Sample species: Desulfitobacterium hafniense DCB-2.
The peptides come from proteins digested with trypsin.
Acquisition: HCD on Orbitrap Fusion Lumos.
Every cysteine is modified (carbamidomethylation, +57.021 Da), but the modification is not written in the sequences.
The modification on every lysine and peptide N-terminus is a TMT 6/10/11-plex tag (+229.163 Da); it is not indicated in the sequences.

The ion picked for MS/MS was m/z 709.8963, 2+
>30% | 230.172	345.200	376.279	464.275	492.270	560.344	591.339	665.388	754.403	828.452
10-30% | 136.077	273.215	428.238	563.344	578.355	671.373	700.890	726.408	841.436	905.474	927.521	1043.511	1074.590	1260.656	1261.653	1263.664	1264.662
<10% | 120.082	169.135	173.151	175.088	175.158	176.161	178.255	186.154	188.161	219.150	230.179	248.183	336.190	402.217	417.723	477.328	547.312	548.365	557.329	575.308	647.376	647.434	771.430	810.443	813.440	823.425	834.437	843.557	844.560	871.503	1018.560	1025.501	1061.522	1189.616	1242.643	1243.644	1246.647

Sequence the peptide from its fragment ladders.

A precursor at m/z 709.8963 with charge 2+ means a neutral mass of 1417.778 Da.

y series, reading in from the C-terminus, initial value water plus a proton (19.018):
y1 376.279: +357.261 = K(+229.16)
y ion 578.355: +202.076 = a gap, perhaps A + M, or D + S, or T + T
y ion 665.388: +87.033 = S
y ion 828.452: +163.064 = Y
y ion 927.521: +99.069 = V
y ion 1074.590: +147.069 = F
The whole peptide (MH+) lies 344.20 above the last y ion, matching D with the terminal +229.16

b series | from N-terminus | start H+ (1.007):
b1 345.200: +344.193 = D with the terminal +229.16
b2 492.270: +147.070 = F
b3 591.339: +99.069 = V
b4 754.403: +163.064 = Y
b5 841.436: +87.033 = S
b ion 1043.511: +202.075 = a gap, perhaps A + M, or D + S
Taking water and the last b ion from MH+ leaves 357.26 = K(+229.16)

Partial sequence: DFVYS[202.075 Da]K.

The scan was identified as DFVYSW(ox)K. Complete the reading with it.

- W(ox): calculated 202.074, observed 202.075
Total: 1417.765 Da calculated, 1417.778 Da from the precursor.

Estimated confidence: 90%
Ions assigned: immonium F at 120.082, immonium Y at 136.077, cleaved tag at 230.172, b1 at 345.200, y1 at 376.279, a2 at 464.275, b2 at 492.270, y2-H2O at 560.344, a3 at 563.344, y2 at 578.355, b3 at 591.339, y3-H2O at 647.376, y3 at 665.388, prec-H2O++ at 700.890, a4 at 726.408, b4 at 754.403, y4-H2O at 810.443, a5 at 813.440, b5-H2O at 823.425, y4 at 828.452, b5 at 841.436, y5 at 927.521, b6-H2O at 1025.501, b6 at 1043.511, y6 at 1074.590